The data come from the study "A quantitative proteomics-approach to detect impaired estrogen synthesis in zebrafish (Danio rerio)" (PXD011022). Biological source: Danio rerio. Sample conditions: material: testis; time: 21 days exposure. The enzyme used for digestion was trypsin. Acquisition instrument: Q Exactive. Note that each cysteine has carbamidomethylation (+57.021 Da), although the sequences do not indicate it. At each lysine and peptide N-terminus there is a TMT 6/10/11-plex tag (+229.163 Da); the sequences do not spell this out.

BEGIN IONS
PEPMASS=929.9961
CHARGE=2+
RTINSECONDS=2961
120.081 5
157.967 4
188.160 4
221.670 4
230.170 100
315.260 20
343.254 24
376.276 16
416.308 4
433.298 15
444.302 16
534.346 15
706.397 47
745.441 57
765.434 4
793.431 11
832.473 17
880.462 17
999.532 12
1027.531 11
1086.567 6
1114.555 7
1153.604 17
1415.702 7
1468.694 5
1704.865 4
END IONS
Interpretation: LTFDSSFSPNTGK, 0.99
PTMs: only the fixed ones; Monoisotopic mass: 1857.9878 Da; Mass error: -5.5 ppm; Intensity explained: 96%; From protein: Non-selective voltage-gated ion channel VDAC1 (vdac1, Q6NWC1); Position in protein: 97-109; Neutral mass: 1857.978 Da
Fragment ions: 376.276 y1 | 433.298 y2 | 534.346 y3 | 745.441 y5 | 832.473 y6 | 1153.604 y9 | 1415.702 y11 | 343.254 b1 | 444.302 b2 | 706.397 b4 | 793.431 b5 | 880.462 b6 | 1027.531 b7 | 1114.555 b8 | 315.260 a1 | 416.308 a2 | 765.434 a5 | 999.532 a7 | 1086.567 a8 | 120.081 immonium F | 230.170 intact tag